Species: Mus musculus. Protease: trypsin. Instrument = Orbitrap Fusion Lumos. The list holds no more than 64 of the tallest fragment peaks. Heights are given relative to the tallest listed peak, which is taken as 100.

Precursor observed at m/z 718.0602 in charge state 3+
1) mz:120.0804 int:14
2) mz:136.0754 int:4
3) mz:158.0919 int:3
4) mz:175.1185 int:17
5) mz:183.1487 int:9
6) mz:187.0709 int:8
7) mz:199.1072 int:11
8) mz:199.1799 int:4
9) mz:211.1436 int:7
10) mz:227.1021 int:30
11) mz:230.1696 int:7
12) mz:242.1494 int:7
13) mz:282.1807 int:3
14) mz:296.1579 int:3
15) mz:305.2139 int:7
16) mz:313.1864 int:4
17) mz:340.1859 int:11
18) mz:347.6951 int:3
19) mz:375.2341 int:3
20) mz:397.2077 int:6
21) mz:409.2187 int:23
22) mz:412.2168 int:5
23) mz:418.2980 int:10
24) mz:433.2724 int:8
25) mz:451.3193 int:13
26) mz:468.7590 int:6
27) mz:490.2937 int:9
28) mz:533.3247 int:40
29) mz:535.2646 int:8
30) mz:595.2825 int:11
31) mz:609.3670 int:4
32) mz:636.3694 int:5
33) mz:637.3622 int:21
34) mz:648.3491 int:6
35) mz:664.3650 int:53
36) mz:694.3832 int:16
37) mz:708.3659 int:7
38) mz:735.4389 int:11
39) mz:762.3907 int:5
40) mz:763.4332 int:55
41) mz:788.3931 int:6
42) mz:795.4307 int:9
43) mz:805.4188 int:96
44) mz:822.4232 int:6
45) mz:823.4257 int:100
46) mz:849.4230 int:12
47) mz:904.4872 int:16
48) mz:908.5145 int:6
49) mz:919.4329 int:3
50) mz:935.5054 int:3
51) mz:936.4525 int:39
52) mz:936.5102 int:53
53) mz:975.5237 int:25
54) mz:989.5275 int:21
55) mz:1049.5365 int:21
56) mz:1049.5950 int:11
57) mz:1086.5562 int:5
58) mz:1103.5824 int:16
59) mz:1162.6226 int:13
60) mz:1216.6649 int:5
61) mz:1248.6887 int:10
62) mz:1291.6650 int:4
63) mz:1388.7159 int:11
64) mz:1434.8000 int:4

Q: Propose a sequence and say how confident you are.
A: (+304.21)-QGFGELLQAVPLADSFR - near certain, 99%

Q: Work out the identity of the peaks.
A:
| m/z | ion |
|---|---|
| 120.0804 | immonium F |
| 158.0919 | y1-NH3 |
| 175.1185 | y1 |
| 183.1487 | internal PL-CO |
| 187.0709 | internal GE |
| 211.1436 | internal PL |
| 242.1494 | internal LQ |
| 282.1807 | internal PLA |
| 305.2139 | cleaved tag |
| 313.1864 | internal LQA |
| 397.2077 | internal PLAD |
| 409.2187 | y3 |
| 433.2724 | b1 |
| 490.2937 | b2 |
| 595.2825 | y5 |
| 609.3670 | a3 |
| 637.3622 | b3 |
| 694.3832 | b4 |
| 708.3659 | y6 |
| 788.3931 | y7-NH3 |
| 795.4307 | a5 |
| 805.4188 | y7 |
| 823.4257 | b5 |
| 904.4872 | y8 |
| 908.5145 | a6 |
| 936.5102 | b6 |
| 975.5237 | y9 |
| 1049.5950 | b7 |
| 1086.5562 | y10-NH3 |
| 1103.5824 | y10 |
| 1216.6649 | y11 |
| 1248.6887 | b9 |
Further peaks fit a co-eluting peptide: (+304.21)-IDMVPELLSSNLC(+57.02)SLR (3+, m/z 717.72): y3 375.2341, b2 533.3247, y4 535.2646, y5 648.3491, b3 664.3650, y6 762.3907, b4 763.4332, y7 849.4230, y8 936.4525, b6 989.5275, y9 1049.5365, y10 1162.6226, y11 1291.6650, y12 1388.7159